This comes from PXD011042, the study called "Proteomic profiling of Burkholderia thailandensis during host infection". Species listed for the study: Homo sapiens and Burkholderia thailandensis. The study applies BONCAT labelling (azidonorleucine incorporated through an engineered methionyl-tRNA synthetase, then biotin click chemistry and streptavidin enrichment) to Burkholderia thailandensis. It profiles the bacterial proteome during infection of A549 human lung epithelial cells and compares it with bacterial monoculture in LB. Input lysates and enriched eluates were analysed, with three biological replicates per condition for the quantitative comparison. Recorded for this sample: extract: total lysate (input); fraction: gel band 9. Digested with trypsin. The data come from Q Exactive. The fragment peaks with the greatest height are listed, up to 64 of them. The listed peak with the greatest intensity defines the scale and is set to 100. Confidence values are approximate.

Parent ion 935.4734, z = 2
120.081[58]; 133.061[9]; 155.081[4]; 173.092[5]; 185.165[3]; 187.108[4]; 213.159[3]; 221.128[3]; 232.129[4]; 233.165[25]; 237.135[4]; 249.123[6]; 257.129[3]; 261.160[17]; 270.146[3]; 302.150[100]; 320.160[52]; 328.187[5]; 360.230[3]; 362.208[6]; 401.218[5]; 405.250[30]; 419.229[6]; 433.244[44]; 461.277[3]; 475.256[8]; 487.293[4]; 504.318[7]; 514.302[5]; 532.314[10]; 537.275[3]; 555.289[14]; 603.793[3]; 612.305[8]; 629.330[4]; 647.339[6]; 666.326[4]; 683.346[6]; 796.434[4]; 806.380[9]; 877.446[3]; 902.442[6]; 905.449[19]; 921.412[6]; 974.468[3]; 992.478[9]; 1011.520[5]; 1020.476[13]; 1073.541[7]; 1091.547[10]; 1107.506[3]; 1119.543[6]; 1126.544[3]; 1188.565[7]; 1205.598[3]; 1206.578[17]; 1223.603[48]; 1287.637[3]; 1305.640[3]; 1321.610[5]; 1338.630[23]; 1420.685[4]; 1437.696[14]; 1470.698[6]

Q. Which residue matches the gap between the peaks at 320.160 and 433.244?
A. Delta = 113.084; match: leucine or isoleucine (L/I) (residue mass 113.084).

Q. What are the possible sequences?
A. ATFIVDPDNTIQHVSVN [0.99]

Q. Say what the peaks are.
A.
| m/z | ion |
|---|---|
| 120.08 | imm F |
| 133.06 | y1 |
| 155.08 | b2-18 |
| 173.09 | b2 |
| 185.17 | internal IV-28 |
| 187.11 | internal VS |
| 213.16 | internal IV |
| 221.13 | internal TF-28 |
| 232.13 | y2 |
| 233.17 | internal FI-28 |
| 237.14 | internal HV |
| 249.12 | internal TF |
| 261.16 | internal FI |
| 302.15 | b3-18 |
| 320.16 | b3 |
| 328.19 | internal IVD |
| 360.23 | internal FIV |
| 362.21 | internal TFI |
| 405.25 | a4 |
| 433.24 | b4 |
| 461.28 | internal TFIV |
| 475.26 | internal FIVD |
| 504.32 | a5 |
| 514.30 | b5-18 |
| 532.31 | b5 |
| 537.28 | y5-18 |
| 555.29 | y5 |
| 603.79 | y11-17(2+) |
| 612.31 | y11(2+) |
| 629.33 | b6-18 |
| 647.34 | b6 |
| 666.33 | y6-17 |
| 683.35 | y6 |
| 796.43 | y7 |
| 1011.52 | y9 |
| 1126.54 | y10 |
| 1205.60 | y11-18 |
| 1206.58 | y11-17 |
| 1223.60 | y11 |
| 1321.61 | y12-17 |
| 1338.63 | y12 |
| 1437.70 | y13 |

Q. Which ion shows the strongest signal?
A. The ion b3-18 accounts for m/z 302.150: the first 3 residues (ATF), charge 1+ after loss of water.

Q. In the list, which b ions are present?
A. b2, b3, b4, b5 and b6.